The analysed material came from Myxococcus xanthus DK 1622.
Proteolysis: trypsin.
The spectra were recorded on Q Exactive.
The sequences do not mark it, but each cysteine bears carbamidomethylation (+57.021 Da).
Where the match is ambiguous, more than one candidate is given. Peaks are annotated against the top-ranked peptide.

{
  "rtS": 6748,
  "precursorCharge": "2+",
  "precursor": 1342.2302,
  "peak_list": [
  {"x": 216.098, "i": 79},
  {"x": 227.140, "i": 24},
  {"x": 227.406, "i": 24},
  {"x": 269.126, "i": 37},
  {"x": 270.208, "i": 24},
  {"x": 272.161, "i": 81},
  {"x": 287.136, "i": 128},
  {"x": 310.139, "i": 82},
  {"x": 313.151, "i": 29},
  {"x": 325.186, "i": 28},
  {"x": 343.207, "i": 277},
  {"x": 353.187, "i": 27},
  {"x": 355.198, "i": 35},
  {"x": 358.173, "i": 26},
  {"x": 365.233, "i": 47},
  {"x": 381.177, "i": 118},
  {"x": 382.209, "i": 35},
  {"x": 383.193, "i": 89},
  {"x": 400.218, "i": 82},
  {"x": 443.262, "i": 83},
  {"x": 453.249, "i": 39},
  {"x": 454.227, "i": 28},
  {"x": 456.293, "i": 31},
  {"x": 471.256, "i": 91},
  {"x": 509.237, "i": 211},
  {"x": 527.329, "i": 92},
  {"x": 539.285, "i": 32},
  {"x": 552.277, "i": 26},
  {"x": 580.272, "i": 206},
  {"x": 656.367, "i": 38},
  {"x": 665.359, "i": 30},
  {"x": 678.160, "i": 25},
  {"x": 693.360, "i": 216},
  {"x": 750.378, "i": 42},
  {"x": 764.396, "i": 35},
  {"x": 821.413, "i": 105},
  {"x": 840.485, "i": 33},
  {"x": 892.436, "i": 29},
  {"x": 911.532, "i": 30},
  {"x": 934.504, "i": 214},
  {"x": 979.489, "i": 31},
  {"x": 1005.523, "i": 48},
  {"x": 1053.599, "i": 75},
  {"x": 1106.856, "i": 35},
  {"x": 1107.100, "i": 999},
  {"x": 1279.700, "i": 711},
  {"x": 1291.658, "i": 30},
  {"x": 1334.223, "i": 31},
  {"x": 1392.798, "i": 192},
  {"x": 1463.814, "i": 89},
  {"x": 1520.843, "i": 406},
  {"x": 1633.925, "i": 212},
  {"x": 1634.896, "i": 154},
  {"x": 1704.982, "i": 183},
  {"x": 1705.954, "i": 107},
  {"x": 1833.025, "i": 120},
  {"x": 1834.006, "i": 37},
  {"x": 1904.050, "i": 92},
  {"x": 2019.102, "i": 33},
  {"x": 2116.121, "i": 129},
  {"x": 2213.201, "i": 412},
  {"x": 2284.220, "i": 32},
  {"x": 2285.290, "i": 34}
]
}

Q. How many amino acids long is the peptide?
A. Its length is 28 residues.

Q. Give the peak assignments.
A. 216.098 -> b2; 269.126 -> b3-H2O; 272.161 -> int SAL; 287.136 -> b3; 310.139 -> int PPD; 343.207 -> y3; 381.177 -> int APPD; 382.209 -> b4-H2O; 383.193 -> b4-NH3; 400.218 -> b4; 443.262 -> a5; 453.249 -> b5-H2O; 454.227 -> b5-NH3; 456.293 -> y4; 471.256 -> b5; 509.237 -> int PPDAQ; 527.329 -> y5; 580.272 -> int PPDAQA; 656.367 -> y6; 665.359 -> b7; 840.485 -> y8; 911.532 -> y9; 979.489 -> b10; 1053.599 -> y11; 1107.100 -> y23++; 1279.700 -> y13; 1291.658 -> b14; 1392.798 -> y14; 1463.814 -> y15; 1520.843 -> y16; 1633.925 -> y17; 1704.982 -> y18; 1833.025 -> y19; 1904.050 -> y20; 2019.102 -> y21; 2116.121 -> y22; 2213.201 -> y23; 2284.220 -> y24

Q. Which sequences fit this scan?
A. QSALAPPDAQALGALPEAAAALEALPAR
Conf.: confident
Close rivals: nothing close